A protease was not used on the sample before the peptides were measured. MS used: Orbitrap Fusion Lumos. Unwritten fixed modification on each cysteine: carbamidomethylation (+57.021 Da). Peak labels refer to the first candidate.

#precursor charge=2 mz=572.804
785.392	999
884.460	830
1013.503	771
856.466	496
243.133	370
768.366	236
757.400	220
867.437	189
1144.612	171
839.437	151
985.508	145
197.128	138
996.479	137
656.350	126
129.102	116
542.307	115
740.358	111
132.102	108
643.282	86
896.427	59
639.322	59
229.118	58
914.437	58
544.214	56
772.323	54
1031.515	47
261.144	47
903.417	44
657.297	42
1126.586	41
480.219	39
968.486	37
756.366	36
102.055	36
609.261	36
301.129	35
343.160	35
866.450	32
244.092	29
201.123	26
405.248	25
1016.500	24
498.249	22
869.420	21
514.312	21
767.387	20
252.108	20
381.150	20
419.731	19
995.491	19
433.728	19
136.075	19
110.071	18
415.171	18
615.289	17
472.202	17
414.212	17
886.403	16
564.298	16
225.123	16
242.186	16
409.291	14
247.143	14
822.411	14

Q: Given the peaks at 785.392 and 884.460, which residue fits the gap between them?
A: gap=99.068; residue=valine (V); residue mass=99.068

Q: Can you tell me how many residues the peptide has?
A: Peptide length = 9 residues.

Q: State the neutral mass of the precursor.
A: The calculation (m/z − 1.00728) × 2 returns 1143.593 Da.

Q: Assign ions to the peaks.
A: 132.102 -> y(1), 261.144 -> y(2), 740.358 -> y(6), 903.417 -> y(7), 1016.500 -> y(8), 242.186 -> b(2), 405.248 -> b(3), 542.307 -> b(4), 656.350 -> b(5), 785.392 -> b(6), 884.460 -> b(7), 1013.503 -> b(8), 243.133 -> y(2)-H2O, 639.322 -> b(5)-NH3, 767.387 -> b(6)-H2O, 768.366 -> b(6)-NH3, 866.450 -> b(7)-H2O, 867.437 -> b(7)-NH3, 433.728 -> b(7)-H2O++, 995.491 -> b(8)-H2O, 996.479 -> b(8)-NH3, 498.249 -> b(8)-H2O++, 514.312 -> a(4), 757.400 -> a(6), 856.466 -> a(7), 985.508 -> a(8), 201.123 -> int. EV-CO, 229.118 -> int. EV, 244.092 -> int. NE, 252.108 -> int. HN, 301.129 -> int. YH, 343.160 -> int. NEV, 381.150 -> int. HNE, 414.212 -> int. LYH, 415.171 -> int. YHN, 472.202 -> int. NEVE, 480.219 -> int. HNEV, 544.214 -> int. YHNE, 102.055 -> imm(E), 110.071 -> imm(H), 136.075 -> imm(Y)

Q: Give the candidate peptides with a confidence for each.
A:
1. KLYHNEVEI	very high, 99%

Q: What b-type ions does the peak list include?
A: b2, b3, b4, b5, b6, b7 and b8.

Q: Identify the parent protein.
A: Structural maintenance of chromosomes protein 1A (SMC1A, Q14683, Homo sapiens), residues 227 to 235.

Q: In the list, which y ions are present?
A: y1, y2, y6, y7 and y8.